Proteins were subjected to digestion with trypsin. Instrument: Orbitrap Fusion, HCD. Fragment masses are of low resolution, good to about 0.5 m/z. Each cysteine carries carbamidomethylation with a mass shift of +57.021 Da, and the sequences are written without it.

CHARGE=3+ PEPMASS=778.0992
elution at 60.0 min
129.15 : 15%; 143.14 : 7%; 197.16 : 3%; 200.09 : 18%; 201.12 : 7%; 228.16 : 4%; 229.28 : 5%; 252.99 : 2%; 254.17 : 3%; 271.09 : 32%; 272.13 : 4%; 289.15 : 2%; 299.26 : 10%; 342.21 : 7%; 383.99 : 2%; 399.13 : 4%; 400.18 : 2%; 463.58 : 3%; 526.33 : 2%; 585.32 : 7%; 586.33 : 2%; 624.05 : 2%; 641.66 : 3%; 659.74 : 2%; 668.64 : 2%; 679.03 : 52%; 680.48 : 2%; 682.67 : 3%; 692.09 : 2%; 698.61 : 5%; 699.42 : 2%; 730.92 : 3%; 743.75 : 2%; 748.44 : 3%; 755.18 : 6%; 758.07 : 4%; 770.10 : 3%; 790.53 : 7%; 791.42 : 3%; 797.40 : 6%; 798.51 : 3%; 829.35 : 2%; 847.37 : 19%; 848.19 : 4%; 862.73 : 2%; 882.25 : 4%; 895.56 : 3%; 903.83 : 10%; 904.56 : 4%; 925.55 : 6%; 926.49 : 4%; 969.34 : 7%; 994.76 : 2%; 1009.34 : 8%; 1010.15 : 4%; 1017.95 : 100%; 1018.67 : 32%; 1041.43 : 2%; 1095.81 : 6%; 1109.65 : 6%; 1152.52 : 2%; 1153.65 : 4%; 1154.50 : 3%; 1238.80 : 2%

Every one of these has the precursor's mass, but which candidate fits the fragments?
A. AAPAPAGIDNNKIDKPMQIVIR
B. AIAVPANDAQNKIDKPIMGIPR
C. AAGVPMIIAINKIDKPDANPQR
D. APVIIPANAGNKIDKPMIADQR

Final answer: C, AAGVPMIIAINKIDKPDANPQR. Count of matched b and y ions: 2 for A, 4 for B, 20 for C and 4 for D.

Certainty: high
Peaks accounted for: 585.32 y(5), 797.40 y(7) +PD, 925.55 y(8) +K, 1153.65 y(10) +ID, 698.61 y(12)^2 +NK, 790.53 y(14)^2 +AI, 847.37 y(15)^2 +I, 903.83 y(16)^2 +I, 1017.95 y(18)^2 +PM, 679.03 y(18)^3, 1095.81 y(20)^2 +GV, 143.14 b(2) +AA, 200.09 b(3) +G, 299.26 b(4) +V, 526.33 b(11)^2, 586.33 y(5) isotope, 798.51 y(7) isotope, 926.49 y(8) isotope, 1154.50 y(10) isotope